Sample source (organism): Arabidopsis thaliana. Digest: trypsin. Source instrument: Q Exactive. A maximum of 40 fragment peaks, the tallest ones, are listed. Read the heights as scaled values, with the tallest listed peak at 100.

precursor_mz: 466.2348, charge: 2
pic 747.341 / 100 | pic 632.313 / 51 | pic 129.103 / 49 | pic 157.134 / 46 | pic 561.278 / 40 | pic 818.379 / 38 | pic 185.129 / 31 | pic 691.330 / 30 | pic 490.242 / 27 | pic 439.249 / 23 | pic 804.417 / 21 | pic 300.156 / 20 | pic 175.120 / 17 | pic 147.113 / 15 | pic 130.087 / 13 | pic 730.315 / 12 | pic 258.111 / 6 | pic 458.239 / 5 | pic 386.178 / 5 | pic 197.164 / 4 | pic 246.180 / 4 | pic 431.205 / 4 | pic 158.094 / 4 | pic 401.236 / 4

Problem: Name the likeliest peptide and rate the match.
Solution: LADAASNNR (secure, 99%)

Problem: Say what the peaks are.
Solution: 157.13 -> a2+ | 158.09 -> y1-NH3+ | 175.12 -> y1+ | 185.13 -> b2+ | 258.11 -> int(ADA) | 300.16 -> b3+ | 386.18 -> y3-NH3+ | 490.24 -> y4+ | 561.28 -> y5+ | 632.31 -> y6+ | 730.32 -> y7-NH3+ | 747.34 -> y7+ | 818.38 -> y8+

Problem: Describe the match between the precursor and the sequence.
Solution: With a calculated m/z of 466.2332, the error comes to +3.4 ppm.

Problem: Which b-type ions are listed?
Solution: b2 and b3.

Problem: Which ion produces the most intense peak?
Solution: m/z 747.341 is labelled y7+, which refers to the last 7 residues (DAASNNR), charge 1+.

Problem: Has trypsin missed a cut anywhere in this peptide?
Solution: The peptide contains none.